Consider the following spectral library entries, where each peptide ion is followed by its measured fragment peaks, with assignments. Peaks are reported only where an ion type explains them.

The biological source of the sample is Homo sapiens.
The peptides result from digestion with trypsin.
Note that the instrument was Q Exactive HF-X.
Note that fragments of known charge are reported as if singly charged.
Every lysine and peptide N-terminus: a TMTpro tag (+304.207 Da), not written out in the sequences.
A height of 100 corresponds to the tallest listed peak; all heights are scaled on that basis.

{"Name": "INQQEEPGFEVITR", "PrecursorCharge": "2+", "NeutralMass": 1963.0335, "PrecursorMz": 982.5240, "ions": {"112.087": [5, "R-NH3 immonium"], "155.082": [3, "int PG"], "158.092": [5, "y1-NH3"], "175.119": [46, "y1"], "259.140": [5, "y2-NH3"], "276.166": [5, "y2"], "302.150": [3, "int PGF"], "305.214": [24, "intact tag"], "389.251": [5, "y3"], "390.304": [23, "a1"], "418.299": [37, "b1"], "431.193": [16, "int EPGF"], "488.320": [22, "y4"], "530.261": [9, "int PGFEV"], "532.343": [15, "b2"], "632.406": [6, "a3"], "643.343": [4, "int PGFEVI"], "660.401": [12, "b3"], "788.460": [11, "b4"], "821.451": [4, "y7"], "889.507": [3, "a5"], "901.478": [7, "y8-NH3"], "917.502": [15, "b5"], "918.505": [100, "y8"], "1018.550": [3, "a6"], "1046.545": [56, "b6"], "1158.577": [4, "y10-H2O"], "1176.590": [17, "y10"], "1286.632": [6, "y11-H2O"], "1304.649": [12, "y11"], "1415.677": [7, "y12-NH3"], "1432.705": [9, "y12"], "1476.731": [5, "b10"], "1529.726": [9, "y13-NH3"], "1546.751": [39, "y13"]}}
Est. probability: 99%